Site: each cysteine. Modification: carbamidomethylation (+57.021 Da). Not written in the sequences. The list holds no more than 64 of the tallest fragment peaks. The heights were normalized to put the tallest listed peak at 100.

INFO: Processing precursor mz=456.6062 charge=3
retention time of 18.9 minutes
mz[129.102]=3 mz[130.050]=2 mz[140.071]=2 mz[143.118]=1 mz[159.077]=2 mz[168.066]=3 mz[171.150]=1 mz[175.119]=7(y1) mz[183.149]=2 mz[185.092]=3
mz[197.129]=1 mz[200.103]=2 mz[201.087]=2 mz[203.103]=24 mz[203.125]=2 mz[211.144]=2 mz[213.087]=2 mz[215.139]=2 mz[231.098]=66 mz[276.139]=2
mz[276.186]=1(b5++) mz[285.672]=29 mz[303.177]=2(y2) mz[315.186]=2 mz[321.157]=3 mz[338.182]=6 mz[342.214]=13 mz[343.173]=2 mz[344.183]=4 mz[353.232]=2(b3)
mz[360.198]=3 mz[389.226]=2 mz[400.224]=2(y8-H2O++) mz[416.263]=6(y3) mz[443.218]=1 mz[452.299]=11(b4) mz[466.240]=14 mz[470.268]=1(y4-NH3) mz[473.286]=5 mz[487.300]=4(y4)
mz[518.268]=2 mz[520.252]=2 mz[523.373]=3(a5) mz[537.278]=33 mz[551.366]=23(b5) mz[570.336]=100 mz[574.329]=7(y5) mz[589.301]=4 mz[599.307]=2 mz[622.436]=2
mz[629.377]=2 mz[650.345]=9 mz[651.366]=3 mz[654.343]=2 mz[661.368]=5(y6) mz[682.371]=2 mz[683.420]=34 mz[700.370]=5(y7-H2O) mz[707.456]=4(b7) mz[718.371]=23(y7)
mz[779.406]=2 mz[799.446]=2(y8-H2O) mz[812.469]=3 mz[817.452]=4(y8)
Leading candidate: RPVVVVGSSALQR (probable, 90%)
Mods: none
Error: -5.6 ppm
Bond coverage: 10 of 12
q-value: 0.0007
Further peaks fit a co-eluting peptide: TELPINAR, charge 2, m/z 457.26; its peaks: b2 231.098, b3 344.183, y3 360.198, y4 473.286, y5 570.336, y6 683.420

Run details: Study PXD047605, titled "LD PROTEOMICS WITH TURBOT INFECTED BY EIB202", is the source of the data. Origin (species): Scophthalmus maximus. Sample conditions: material: liver lipid droplets; time: 48 hours post-injection; treatment: PBS injection (control). For digestion, trypsin was used. Recorded with HCD fragmentation (instrument: Q Exactive HF).